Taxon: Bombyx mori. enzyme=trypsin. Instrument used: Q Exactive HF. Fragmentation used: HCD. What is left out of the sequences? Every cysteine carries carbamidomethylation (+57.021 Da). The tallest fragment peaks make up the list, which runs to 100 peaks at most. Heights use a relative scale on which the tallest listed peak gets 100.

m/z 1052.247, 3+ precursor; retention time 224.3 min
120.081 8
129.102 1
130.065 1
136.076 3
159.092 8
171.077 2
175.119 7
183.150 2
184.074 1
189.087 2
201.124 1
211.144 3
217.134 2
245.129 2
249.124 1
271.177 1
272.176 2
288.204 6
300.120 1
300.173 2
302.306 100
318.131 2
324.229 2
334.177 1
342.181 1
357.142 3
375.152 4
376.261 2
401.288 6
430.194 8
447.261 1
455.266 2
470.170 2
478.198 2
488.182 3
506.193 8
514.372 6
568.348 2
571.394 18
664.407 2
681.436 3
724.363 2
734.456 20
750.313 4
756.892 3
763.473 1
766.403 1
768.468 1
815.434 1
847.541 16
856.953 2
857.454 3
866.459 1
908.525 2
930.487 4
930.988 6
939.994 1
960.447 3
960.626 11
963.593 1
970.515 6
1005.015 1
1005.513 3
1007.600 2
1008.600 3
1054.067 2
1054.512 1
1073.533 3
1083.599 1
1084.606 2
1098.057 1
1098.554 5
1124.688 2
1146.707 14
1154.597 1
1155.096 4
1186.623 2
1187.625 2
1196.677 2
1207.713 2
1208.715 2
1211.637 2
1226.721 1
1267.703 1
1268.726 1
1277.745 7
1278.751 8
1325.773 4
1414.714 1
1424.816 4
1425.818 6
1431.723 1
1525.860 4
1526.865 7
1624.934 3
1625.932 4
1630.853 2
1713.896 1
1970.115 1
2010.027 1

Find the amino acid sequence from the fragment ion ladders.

Precursor m/z 1052.247 at 3+ works out to 3153.719 Da neutral mass.

y series, read from the C-terminus, beginning at water plus a proton (19.018):
y1 175.119: +156.101 = R
y2 288.204: +113.085 = L/I
y3 401.288: +113.084 = L/I
y4 514.372: +113.084 = L/I
y5 571.394: +57.022 = G
y6 734.456: +163.062 = Y
y7 847.541: +113.085 = L/I
y8 960.626: +113.085 = L/I
y9 1146.707: +186.081 = W
y10 1277.745: +131.038 = M
y11 1424.816: +147.071 = F
y12 1525.860: +101.044 = T
y13 1624.934: +99.074 = V
From the last y ion to the intact peptide (MH+): 1529.79 = an unassigned stretch

Beginning at a proton (1.007), read the b ions from the N-terminus:
b2 189.087: +188.080 = a mass that would fit G + M, or S + T
b3 318.131: +129.044 = E
b4 375.152: +57.021 = G
b5 506.193: +131.041 = M
b7 750.313: +244.120 = a mass that would fit F + P, or L/I + M
b9 960.447: +210.134 = a mass that would fit L/I + P
b10 1073.533: +113.086 = L/I
b11 1186.623: +113.090 = L/I
b? 1431.723: +245.100 = a mass that would fit M + N

Given the precursor mass, the b ion at 1431.723 and the y ion at 1624.934 break bonds that are 99.08 apart: V

What the steps support is [188.080]EGM[244.120][210.134]LL[245.100]VVTFMWLLYGLLLR; they leave the rest open. I and L are not distinguished.

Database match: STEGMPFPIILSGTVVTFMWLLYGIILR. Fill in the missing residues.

188.080: ST, 188.080 by calculation
244.120: PF, 244.121 by calculation
210.134: PI, 210.137 by calculation
245.100: SGT, 245.101 by calculation
Total: 3153.701 Da calculated, 3153.719 Da from the precursor.

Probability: 99%
Assigned peaks:
mz,ion
734.456,y6+
571.394,y5+
847.541,y7+
1146.707,y9+
960.626,y8+
159.092,Imm-W
120.081,Imm-F
506.193,b5+
1278.751,y10+ isotope
175.119,y1+
1526.865,y12+ isotope
1277.745,y10+
514.372,y4+
401.288,y3+
1425.818,y11+ isotope
288.204,y2+
1625.932,y13+ isotope
1525.860,y12+
1424.816,y11+
750.313,b7+
375.152,b4+
488.182,b5-H2O+
960.447,b9+
1073.533,b10+
1624.934,y13+
136.076,Imm-Y
211.144,int. PI
681.436,int. PFPIIL
357.142,b4-H2O+
324.229,int. PII
455.266,int. PFPI
568.348,int. PFPII
1187.625,b11+ isotope
1186.623,b11+
245.129,int. PF
189.087,b2+
318.131,b3+
478.198,a5+
183.150,int. PI-CO
171.077,b2-H2O+
217.134,int. PF-CO
300.173,int. WL
272.176,int. WL-CO
300.120,b3-H2O+
1431.723,b14+
334.177,int. LYG
271.177,y2-NH3+
447.261,int. VVTF
249.124,int. TF
201.124,int. LS
342.181,int. PFP